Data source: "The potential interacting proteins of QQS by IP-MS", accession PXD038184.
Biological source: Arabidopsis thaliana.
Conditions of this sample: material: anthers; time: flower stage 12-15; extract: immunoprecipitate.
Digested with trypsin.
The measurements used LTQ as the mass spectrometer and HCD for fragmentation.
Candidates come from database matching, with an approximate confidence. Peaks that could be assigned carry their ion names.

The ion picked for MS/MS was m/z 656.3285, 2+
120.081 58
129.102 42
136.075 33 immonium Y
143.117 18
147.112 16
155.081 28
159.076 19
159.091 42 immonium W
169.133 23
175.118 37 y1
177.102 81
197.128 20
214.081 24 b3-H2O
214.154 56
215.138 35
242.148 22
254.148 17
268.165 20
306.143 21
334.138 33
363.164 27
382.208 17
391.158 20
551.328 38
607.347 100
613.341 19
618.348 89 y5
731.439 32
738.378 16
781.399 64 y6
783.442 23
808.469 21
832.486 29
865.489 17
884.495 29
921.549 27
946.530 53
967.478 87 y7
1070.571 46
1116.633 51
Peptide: GSSIWYGC[Propionamide]VLR
Confidence: 35%
Other possibilities: something unlisted (confidence 65%)
Measured neutral mass: 1310.642 Da